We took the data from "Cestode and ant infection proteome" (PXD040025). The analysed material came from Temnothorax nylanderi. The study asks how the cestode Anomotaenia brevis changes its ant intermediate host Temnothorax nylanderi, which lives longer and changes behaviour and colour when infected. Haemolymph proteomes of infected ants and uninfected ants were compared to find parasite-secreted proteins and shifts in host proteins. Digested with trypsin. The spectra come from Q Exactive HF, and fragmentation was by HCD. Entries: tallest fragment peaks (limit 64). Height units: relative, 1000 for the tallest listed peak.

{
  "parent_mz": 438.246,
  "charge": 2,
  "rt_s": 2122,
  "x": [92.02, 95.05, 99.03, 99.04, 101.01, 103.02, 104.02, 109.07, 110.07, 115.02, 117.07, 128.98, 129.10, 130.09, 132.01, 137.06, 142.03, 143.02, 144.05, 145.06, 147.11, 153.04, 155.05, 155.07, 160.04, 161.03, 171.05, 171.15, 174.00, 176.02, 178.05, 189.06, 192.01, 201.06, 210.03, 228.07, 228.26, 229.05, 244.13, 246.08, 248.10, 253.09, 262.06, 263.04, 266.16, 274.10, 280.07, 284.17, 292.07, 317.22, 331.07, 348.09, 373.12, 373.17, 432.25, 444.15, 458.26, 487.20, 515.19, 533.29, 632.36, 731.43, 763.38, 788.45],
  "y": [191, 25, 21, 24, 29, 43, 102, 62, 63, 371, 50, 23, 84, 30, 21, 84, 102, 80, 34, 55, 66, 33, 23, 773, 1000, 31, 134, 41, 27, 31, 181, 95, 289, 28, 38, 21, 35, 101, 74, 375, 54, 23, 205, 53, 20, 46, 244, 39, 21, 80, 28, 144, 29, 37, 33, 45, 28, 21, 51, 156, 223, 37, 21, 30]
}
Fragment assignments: y1 +K = 147.11, y3 +GI = 317.22, y4 +D = 432.25, y5 +T = 533.29, y6 +V = 632.36, y7 +V = 731.43, y8 +G = 788.45, b2 +SG = 145.06, b3 +V = 244.13, y1-H2O = 129.10, y1-NH3 = 130.09, a2 = 117.07
Candidate: SGVVTDGIK
Confidence in the match: 90%
Modified residues: none | Monoisotopic mass: 874.4760 Da | Intensity explained: 14% | Cleavages seen: 7 of 8 | Measured neutral mass: 874.477 Da